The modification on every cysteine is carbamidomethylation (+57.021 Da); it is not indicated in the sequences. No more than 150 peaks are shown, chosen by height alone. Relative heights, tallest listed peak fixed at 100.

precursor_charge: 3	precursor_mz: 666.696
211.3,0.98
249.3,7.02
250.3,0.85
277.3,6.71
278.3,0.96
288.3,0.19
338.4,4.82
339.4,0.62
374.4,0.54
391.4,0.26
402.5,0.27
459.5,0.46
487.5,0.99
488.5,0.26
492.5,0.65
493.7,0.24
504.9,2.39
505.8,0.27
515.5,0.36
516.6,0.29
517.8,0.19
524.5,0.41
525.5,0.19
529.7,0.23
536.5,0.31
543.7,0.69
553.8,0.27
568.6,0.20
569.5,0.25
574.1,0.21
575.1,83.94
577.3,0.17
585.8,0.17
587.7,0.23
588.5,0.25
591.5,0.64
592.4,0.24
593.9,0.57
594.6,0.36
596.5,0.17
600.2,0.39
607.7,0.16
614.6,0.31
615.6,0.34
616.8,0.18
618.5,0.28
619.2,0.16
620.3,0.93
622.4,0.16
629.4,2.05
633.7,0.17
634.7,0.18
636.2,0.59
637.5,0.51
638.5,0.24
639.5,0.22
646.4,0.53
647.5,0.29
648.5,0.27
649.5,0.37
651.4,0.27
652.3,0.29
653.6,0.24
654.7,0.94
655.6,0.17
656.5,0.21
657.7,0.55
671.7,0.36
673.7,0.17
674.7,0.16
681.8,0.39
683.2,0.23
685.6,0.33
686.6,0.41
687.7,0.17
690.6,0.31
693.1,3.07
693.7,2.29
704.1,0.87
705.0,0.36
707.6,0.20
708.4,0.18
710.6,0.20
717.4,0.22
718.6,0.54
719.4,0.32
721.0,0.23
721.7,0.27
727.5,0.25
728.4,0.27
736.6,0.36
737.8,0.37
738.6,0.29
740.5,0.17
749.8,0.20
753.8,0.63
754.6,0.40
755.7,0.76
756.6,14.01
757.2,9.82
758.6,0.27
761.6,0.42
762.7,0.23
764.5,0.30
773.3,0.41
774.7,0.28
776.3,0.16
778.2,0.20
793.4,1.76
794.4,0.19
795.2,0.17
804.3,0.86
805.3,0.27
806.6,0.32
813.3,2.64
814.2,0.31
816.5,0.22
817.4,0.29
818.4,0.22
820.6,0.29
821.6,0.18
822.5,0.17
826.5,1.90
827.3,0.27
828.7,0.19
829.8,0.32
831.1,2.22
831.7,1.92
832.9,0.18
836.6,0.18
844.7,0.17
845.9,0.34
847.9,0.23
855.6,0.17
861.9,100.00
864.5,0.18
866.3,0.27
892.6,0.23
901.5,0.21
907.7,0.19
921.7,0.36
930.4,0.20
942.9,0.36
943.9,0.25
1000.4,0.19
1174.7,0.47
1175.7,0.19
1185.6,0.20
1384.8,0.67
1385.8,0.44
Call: LYPLPLDELAHVLADYR - fairly high
Modifications: none; Explained intensity: 78%; Taxon: Cutibacterium granulosum
Peaks accounted for:
  338.4 y2
  756.6 y13(2+)
  504.9 y13(3+)
  813.3 y14(2+)
  861.9 y15(2+)
  575.1 y15(3+)
  629.4 y16(3+)
  277.3 b2
  831.1 b15(2+)
  249.3 a2

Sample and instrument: The sample is from Cutibacterium granulosum DSM 20700. Peptides were produced with trypsin as the protease. The fragmentation method was CID, and the measurements were made on Orbitrap Fusion Lumos. Fragment tolerance: 0.5 m/z.